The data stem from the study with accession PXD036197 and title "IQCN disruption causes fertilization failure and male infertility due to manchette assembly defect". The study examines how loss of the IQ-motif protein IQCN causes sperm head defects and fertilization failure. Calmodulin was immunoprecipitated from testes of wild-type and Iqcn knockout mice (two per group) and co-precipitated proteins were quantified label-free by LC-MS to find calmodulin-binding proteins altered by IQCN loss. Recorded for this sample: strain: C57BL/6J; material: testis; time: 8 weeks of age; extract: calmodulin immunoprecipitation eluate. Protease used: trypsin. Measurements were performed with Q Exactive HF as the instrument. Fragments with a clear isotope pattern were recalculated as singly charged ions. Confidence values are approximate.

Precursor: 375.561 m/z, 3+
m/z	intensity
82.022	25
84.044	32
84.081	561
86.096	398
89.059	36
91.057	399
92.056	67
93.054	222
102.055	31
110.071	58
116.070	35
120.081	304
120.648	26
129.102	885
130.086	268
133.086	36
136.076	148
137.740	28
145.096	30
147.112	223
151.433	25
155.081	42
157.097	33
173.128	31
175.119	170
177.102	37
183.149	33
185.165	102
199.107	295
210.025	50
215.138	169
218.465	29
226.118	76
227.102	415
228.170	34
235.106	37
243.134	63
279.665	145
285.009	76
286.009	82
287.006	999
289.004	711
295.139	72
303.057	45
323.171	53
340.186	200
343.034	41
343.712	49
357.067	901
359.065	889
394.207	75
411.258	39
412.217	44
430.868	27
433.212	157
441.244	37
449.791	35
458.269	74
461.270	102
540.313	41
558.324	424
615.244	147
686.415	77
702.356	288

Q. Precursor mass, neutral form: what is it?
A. 1123.661 Da, i.e. (m/z − 1.00728) × 3.

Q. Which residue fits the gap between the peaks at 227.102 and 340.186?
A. Between the peaks lies a gap of 113.084, matching leucine or isoleucine (L/I), for which the residue mass is 113.084.

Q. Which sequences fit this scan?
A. PELVKPGASVK
Est. probability: 99%

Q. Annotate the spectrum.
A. 129.102 y_1-H2O; 84.081 imm(K-NH3); 558.324 y_6; 227.102 b_2; 86.096 imm(L/I); 199.107 a_2; 130.086 y_1-NH3; 147.112 y_1; 340.186 b_3; 279.665 y_6²⁺; 461.270 y_5; 686.415 y_7; 226.118 internal PGA; 343.712 y_7²⁺; 412.217 internal PGASV; 540.313 y_6-H2O; 449.791 y_9²⁺; 228.170 y_2-H2O; 84.044 imm(E-H2O); 102.055 imm(E)

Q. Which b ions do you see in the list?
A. b2 and b3.

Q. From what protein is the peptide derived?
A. Ig heavy chain V region AC38 205.12 (P06330), residues 9 to 19; the same sequence is also encoded elsewhere (other genes: 67).